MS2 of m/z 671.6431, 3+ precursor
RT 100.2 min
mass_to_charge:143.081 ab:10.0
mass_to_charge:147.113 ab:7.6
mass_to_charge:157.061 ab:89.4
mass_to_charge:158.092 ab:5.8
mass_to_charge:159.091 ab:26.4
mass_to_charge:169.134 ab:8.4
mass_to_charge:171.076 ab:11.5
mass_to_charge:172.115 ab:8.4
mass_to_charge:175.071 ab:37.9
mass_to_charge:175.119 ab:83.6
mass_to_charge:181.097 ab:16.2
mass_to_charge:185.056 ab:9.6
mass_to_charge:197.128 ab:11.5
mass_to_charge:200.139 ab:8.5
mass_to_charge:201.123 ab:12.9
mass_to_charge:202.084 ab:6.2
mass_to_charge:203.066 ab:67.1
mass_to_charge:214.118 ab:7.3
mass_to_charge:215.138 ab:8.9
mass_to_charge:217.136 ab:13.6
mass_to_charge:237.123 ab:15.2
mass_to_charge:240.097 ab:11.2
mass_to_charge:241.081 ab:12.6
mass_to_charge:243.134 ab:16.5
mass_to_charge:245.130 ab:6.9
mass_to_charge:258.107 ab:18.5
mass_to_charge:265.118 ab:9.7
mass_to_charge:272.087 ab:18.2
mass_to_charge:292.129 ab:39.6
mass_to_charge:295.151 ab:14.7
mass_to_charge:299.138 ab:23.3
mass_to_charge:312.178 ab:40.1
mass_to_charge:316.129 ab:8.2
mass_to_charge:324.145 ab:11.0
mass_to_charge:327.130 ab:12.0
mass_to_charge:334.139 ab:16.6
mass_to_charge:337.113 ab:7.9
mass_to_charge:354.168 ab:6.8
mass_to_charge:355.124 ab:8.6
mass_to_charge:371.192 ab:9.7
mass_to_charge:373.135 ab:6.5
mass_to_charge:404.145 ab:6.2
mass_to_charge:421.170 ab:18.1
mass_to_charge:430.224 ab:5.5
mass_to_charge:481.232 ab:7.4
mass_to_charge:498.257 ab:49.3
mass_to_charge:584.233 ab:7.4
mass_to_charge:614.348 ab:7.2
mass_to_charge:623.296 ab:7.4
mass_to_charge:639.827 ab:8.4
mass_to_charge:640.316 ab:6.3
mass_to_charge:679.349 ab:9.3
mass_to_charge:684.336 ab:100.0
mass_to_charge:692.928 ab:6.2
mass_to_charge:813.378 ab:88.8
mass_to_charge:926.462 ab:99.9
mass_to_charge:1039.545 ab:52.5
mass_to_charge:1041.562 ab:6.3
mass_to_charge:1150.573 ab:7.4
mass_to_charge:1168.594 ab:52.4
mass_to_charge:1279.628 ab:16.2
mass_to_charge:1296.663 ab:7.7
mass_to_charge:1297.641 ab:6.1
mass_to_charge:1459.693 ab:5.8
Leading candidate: SDSTYYQEILEWWHR
Match probability: 99%
Mods: none | Theoretical neutral mass: 2011.9064 Da | Error: +0.5 ppm | Explained intensity: 72% | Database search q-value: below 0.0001 | Taxon: Priestia megaterium | Observed mass: 2011.907 Da | Order taken from the database: S1-D2, S3-Q7
Fragment assignments: 158.09 -> y1-NH3+ | 159.09 -> immonium W | 175.07 -> a2+ | 175.12 -> y1+ | 185.06 -> b2-H2O+ | 203.07 -> b2+ | 215.14 -> EI-CO internal | 237.12 -> TY-CO internal | 240.10 -> QE-H2O internal | 243.13 -> EI internal | 258.11 -> QE internal | 265.12 -> TY internal | 272.09 -> b3-H2O+ | 292.13 -> YQ internal | 295.15 -> y2-NH3+ | 312.18 -> y2+ | 316.13 -> EW internal | 324.15 -> WH internal | 371.19 -> QEI internal | 373.14 -> b4-H2O+ | 421.17 -> YQE internal | 481.23 -> y3-NH3+ | 498.26 -> y3+ | 584.23 -> YYQE internal | 639.83 -> y9-H2O++ | 640.32 -> y9-NH3++ | 684.34 -> y4+ | 813.38 -> y5+ | 926.46 -> y6+ | 1039.55 -> y7+ | 1150.57 -> y8-H2O+ | 1168.59 -> y8+ | 1279.63 -> y9-NH3+

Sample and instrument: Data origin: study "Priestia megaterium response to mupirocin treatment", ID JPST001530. Organism of origin: Priestia megaterium NBRC 15308 = ATCC 14581. Experimental condition: strain: NBRC 15308 (ATCC 14581). Proteolysis was carried out with trypsin. Spectrometer: Q Exactive.